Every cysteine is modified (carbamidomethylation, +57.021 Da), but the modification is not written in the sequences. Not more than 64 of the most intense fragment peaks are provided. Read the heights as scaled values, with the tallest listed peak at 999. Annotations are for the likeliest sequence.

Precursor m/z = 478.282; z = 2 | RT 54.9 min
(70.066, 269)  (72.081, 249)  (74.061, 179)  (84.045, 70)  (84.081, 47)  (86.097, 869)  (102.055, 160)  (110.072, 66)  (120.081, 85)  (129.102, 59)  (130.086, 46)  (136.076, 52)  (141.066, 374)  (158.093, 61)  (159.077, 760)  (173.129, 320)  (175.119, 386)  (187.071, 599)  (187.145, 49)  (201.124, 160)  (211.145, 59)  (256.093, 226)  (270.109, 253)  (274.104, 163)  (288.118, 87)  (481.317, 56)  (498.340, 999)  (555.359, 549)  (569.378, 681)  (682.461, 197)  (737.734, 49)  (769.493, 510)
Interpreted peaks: [(175.119, "y1 +R"), (498.340, "y4 +PLL"), (569.378, "y5 +A"), (682.461, "y6 +L"), (769.493, "y7 +S"), (187.071, "b2 +GE"), (274.104, "b3 +S"), (158.093, "y1-NH3"), (481.317, "y4-NH3"), (256.093, "b3-H2O"), (159.077, "a2"), (173.129, "SL-CO internal"), (201.124, "SL internal"), (211.145, "PL internal"), (70.066, "imm P"), (84.045, "imm E-H2O"), (86.097, "imm L/I"), (102.055, "imm E")]
Match: GESLAPLLR
Probability correct: 99%
Modified residues: none
Chemical formula: C42H74N12O13
Calculated monoisotopic mass: 954.5498 Da
Explained intensity: 75%
Bond coverage: 5 of 8

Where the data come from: Organism: Microbacterium sp. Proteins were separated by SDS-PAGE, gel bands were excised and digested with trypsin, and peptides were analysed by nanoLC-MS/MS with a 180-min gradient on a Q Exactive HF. Enzymatic digestion was performed using trypsin. Acquired on Q Exactive HF.